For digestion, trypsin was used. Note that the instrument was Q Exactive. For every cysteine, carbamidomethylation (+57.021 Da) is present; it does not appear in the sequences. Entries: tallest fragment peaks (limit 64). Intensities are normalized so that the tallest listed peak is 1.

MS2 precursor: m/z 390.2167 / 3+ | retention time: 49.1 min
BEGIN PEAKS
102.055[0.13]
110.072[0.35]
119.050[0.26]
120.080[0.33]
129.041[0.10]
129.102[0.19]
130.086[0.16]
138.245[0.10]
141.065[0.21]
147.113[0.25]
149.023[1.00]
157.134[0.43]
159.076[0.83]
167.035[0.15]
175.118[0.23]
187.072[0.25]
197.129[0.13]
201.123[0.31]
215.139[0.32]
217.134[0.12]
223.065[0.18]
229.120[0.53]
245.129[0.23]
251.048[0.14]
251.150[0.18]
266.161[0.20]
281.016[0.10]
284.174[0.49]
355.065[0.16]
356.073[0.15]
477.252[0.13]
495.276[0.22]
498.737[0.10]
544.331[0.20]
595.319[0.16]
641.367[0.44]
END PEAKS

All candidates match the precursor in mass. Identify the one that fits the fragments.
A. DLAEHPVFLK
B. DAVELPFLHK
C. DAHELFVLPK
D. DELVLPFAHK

B (DAVELPFLHK). Totals of matched b and y ions: 2 for A, 5 for B, 2 for C and 2 for D.

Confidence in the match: almost certain
Assigned peaks: 147.11 y1 +K, 284.17 y2 +H, 544.33 y4 +FL, 641.37 y5 +P, 187.07 b2 +DA, 129.10 y1-18, 130.09 y1-17, 266.16 y2-18, 159.08 a2, 495.28 internal-PFLH, 102.06 imm(E), 110.07 imm(H), 120.08 imm(F)